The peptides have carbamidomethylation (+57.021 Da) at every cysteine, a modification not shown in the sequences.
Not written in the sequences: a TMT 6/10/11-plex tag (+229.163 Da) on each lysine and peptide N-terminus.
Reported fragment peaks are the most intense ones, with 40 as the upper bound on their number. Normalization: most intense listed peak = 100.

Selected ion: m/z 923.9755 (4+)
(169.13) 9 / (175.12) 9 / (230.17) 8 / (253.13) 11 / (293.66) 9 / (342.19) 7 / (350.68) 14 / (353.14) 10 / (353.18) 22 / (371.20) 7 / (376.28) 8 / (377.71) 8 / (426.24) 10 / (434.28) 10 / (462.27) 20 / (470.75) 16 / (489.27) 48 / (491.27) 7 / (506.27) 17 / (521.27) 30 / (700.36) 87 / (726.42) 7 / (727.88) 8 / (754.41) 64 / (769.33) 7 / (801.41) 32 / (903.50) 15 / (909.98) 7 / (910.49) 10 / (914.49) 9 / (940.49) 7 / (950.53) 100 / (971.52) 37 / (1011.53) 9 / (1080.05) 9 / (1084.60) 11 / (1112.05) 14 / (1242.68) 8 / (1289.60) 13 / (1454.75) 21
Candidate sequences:
  GAMPPAPVPPGTPAPPGPAAMM[Oxidation]PDGTLGLTPPTTER	tentative
  GAMPPAPVPPGTPAPPGPAAM[Oxidation]MPDGTLGLTPPTTER	tentative
Same sequence; the site is what is uncertain.
Peak labels under the best match:
950.53 → b8
700.36 → y6
754.41 → b6
489.27 → b3
971.52 → y9
801.41 → y7
521.27 → internal PPGTPA
353.18 → internal PPGT
1454.75 → y14
462.27 → internal PPAPV
350.68 → y6++
1112.05 → y22++
1084.60 → y10
1080.05 → y22-CH4SO++
175.12 → y1
914.49 → y8
727.88 → y14++
230.17 → cleaved tag
1242.68 → y12
726.42 → a6

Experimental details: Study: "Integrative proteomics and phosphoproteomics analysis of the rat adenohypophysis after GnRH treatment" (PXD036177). Derived from Rattus norvegicus. Sample conditions: material: adenohypophysis; multiplexed conditions: negative control and GnRH (gonadorelin) treated. Digestion protease: trypsin. The instrument in this experiment was Q Exactive HF; ions were fragmented by HCD.